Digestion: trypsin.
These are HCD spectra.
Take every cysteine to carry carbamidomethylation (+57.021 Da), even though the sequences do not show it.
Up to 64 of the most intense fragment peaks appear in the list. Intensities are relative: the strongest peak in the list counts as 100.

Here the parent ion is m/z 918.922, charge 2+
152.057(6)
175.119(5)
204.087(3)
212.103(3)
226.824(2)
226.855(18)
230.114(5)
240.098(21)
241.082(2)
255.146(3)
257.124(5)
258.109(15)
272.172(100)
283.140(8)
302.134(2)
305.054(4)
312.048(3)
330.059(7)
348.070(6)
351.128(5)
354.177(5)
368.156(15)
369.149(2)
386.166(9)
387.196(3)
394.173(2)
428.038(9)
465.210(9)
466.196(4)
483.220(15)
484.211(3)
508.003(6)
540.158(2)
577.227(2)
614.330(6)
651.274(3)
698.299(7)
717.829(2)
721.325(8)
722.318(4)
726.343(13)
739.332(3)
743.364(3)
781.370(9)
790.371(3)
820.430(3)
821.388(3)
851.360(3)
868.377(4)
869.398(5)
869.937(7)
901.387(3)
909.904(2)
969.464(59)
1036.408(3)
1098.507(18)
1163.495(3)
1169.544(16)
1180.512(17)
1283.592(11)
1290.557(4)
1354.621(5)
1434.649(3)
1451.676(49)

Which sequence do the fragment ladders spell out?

A precursor at m/z 918.922 with charge 2+ means a neutral mass of 1835.829 Da.

y series (read from the C-terminus; start 19.018, water plus a proton):
y1 175.119: +156.101 = R
y2 272.172: +97.053 = P
y3 387.196: +115.024 = D
y5 614.330: +227.134 = a gap that fits A + R, or L/I + N, or Q + V (order open)
y6 743.364: +129.034 = E
y8 969.464: +226.100 = a gap that fits E + P (order open)
y9 1098.507: +129.043 = E
y10 1169.544: +71.037 = A
y11 1283.592: +114.048 = N
y12 1354.621: +71.029 = A
y13 1451.676: +97.055 = P
Last y ion to whole peptide (MH+): 385.16 = a gap, left open

The b ladder begins at 1.007 (a proton) and is read from the N-terminus:
b2 258.109: +257.102 = a gap that fits A + W, or C(+57.02) + P, or E + Q (order open)
b3 386.166: +128.057 = Q
b4 483.220: +97.054 = P
b ion 739.332: +256.112 = tentatively Q + Q
b ion 868.377: +129.045 = E

From these steps alone: {257.102}QPANAE{226.100}E{227.134}DPR.

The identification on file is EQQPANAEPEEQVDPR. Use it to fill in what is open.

257.102 Da is EQ, whose residues add up to 257.101.
226.100 Da is PE, whose residues add up to 226.095.
227.134 Da is QV, whose residues add up to 227.127.
Whole peptide: calculated 1835.829 Da, measured 1835.829.

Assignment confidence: high, 99%
Peak labels:
y1+ 175.119
y2+ 272.172
y3+ 387.196
y5+ 614.330
y6+ 743.364
y8+ 969.464
y9+ 1098.507
y10+ 1169.544
y11+ 1283.592
y12+ 1354.621
y13+ 1451.676
y13++ 726.343
y14++ 790.371
b2+ 258.109
b3+ 386.166
b4+ 483.220
b7+ 739.332
b8+ 868.377
y2-NH3+ 255.146
y13-NH3+ 1434.649
y13-NH3++ 717.829
y14-H2O++ 781.370
b2-H2O+ 240.098
b2-NH3+ 241.082
b3-H2O+ 368.156
b4-H2O+ 465.210
b4-NH3+ 466.196
b6-NH3+ 651.274
b7-H2O+ 721.325
b7-NH3+ 722.318
b8-NH3+ 851.360
a2+ 230.114
internal QQ 257.124
internal PAN 283.140
internal QQP 354.177
internal PEEQVD 698.299